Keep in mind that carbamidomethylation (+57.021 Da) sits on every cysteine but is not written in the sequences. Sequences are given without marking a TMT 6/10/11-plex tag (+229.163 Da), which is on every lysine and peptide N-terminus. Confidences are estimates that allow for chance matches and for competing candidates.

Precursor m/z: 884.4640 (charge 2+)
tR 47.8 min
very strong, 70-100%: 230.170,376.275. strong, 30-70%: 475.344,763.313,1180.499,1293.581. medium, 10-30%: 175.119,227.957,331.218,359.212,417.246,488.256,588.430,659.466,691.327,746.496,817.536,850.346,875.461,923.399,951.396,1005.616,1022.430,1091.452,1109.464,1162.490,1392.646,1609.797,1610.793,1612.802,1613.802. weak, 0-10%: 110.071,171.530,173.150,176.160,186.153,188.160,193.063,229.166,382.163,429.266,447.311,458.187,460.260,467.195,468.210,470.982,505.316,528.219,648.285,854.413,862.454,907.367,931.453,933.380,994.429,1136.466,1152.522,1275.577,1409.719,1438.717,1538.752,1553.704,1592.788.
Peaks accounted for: 230.17 = intact tag, 331.22 = a1+, 359.21 = b1+, 376.28 = y1+, 460.26 = a2+, 475.34 = y2+, 488.26 = b2+, 588.43 = y3+, 648.29 = b3+, 659.47 = y4+, 746.50 = y5+, 763.31 = b4+, 817.54 = y6+, 850.35 = b5+, 875.46 = parent-H2O++, 923.40 = a6+, 933.38 = b6-H2O+, 951.40 = b6+, 994.43 = a7+, 1005.62 = y8+, 1022.43 = b7+, 1091.45 = b8-H2O+, 1109.46 = b8+, 1162.49 = b9-H2O+, 1180.50 = b9+, 1275.58 = b10-H2O+, 1293.58 = b10+, 1392.65 = b11+, 1409.72 = y11+
Sequence: EECDSTASAIVK, secure, 99%
Modified residues: only the fixed ones
Chemical formula: C68[13C]8H128N16[15N]2O27S
Mass error: +0.5 ppm
Cleavages seen: 11 of 11
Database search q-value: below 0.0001
Taxon: Drosophila melanogaster

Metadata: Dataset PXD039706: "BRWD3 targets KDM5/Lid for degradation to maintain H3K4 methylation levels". Taxonomy: Drosophila melanogaster. Sample details: material: embryos; time: 18-24 h after egg laying; extract: anti-HA immunoprecipitation; mixed conditions: BRWD3-HA IP and Oregon-R control IP, 3 replicates each. The proteins had been digested by trypsin. MS2 spectra: HCD, acquired on Orbitrap Fusion.